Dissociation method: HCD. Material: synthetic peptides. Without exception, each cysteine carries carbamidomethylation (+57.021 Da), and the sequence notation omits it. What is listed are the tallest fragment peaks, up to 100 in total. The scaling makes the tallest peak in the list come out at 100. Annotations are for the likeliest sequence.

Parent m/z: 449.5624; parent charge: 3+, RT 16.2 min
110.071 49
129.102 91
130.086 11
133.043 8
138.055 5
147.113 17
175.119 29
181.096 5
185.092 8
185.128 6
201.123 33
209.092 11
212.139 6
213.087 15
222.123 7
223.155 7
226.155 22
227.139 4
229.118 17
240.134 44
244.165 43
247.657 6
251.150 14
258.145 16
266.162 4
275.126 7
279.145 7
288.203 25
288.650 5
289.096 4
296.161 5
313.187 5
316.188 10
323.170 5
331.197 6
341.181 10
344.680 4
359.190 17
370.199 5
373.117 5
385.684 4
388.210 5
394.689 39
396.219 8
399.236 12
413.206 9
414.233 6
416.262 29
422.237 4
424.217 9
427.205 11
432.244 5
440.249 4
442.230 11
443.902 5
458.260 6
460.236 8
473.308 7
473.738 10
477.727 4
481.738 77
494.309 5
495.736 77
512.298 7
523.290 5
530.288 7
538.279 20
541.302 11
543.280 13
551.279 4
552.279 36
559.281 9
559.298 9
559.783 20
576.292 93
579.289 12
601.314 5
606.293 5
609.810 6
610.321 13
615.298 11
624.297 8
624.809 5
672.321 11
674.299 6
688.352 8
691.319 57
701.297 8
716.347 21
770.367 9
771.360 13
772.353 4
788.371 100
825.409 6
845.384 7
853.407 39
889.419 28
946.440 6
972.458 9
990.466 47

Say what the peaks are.
175.119: y1, 288.203: y2, 416.262: y3, 576.292: y4, 288.650: y4^2, 691.319: y5, 788.371: y6, 394.689: y6^2, 889.419: y7, 990.466: y8, 495.736: y8^2, 559.783: y9^2, 229.118: b2, 458.260: b4, 399.236: y3-17, 674.299: y5-17, 770.367: y6-18, 385.684: y6-18^2, 972.458: y8-18, 615.298: y10-18^2, 440.249: b4-18, 541.302: b5-18, 201.123: a2, 185.092: int(PD-28), 213.087: int(PD), 240.134: int(EK-18), 258.145: int(EK), 289.096: int(CQ), 313.187: int(KTT-18), 331.197: int(KTT), 341.181: int(EKT-18), 359.190: int(EKT), 373.117: int(PDC), 460.236: int(EKTT), 133.043: imm C(cam)

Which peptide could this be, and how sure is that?
VEKTTPDCQLR [almost certain]

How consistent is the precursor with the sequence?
-0.5 ppm, based on a calculated m/z of 449.5626.